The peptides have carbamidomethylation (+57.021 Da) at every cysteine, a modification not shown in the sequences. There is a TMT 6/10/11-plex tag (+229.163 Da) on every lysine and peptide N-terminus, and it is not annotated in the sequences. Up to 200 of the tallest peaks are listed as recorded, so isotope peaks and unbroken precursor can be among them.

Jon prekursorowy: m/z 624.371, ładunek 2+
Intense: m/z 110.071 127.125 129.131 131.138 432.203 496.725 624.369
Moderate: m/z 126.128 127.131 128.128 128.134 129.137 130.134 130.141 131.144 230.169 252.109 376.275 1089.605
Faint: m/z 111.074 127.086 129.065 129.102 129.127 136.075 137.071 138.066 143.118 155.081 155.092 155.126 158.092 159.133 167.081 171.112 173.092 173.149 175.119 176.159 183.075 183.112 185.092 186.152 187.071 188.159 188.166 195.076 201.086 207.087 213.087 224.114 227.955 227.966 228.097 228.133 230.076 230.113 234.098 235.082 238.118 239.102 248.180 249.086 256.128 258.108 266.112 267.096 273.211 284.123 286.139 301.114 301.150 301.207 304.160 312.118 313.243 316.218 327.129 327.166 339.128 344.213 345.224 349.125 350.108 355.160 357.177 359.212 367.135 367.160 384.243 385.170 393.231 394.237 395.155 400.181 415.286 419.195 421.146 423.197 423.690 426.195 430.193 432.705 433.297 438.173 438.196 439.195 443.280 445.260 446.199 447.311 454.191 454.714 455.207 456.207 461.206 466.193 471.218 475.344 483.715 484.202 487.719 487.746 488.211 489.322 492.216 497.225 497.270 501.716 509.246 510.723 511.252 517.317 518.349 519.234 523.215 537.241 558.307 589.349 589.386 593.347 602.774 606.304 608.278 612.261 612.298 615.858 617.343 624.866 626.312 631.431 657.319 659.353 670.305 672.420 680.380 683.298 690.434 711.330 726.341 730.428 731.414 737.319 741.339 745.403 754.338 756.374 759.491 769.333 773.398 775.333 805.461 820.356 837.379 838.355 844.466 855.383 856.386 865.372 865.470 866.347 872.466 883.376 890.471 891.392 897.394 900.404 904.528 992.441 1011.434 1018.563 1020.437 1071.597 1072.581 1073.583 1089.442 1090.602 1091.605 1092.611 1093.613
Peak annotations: 376.28 y1; 475.34 y2; 589.39 y3; 690.43 y4; 805.46 y5; 904.53 y6; 344.21 b1; 443.28 b2; 558.31 b3; 659.35 b4; 773.40 b5; 872.47 b6; 672.42 y4-H2O; 756.37 b5-NH3; 316.22 a1; 415.29 a2; 745.40 a5; 844.47 a6; 615.86 parent-NH3^2; 624.37 parent^2; 230.17 tag ion; 126.13 tag reporter; 127.13 tag reporter; 127.13 tag reporter; 128.13 tag reporter; 128.13 tag reporter; 129.13 tag reporter; 129.13 tag reporter; 129.14 tag reporter; 130.13 tag reporter; 130.14 tag reporter; 131.14 tag reporter; 131.14 tag reporter; 624.87 parent^2 isotope
Candidate: NVDTNVK
Confidence: 90%
Mods: only the fixed ones | Formula: C48[13C]8H96N12[15N]2O17 | Intensity explained: 44% | Backbone bonds with an ion: 6 of 6 | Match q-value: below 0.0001 | Protein match: palmitoyl-protein hydrolase (CG11935, A0A4D6K2Q0) | Residues: 336-342 | Organism: Drosophila melanogaster

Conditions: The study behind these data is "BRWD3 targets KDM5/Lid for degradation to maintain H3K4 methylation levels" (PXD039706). Origin (species): Drosophila melanogaster. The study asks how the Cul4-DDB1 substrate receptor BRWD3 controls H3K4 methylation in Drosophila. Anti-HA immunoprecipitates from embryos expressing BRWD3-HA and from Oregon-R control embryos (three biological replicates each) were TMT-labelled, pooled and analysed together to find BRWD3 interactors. Sample conditions: material: embryos; time: 18-24 h after egg laying; extract: anti-HA immunoprecipitation; mixed conditions: BRWD3-HA IP and Oregon-R control IP, 3 replicates each. Digestion was done with trypsin. Which instrument and fragmentation? Orbitrap Fusion and HCD.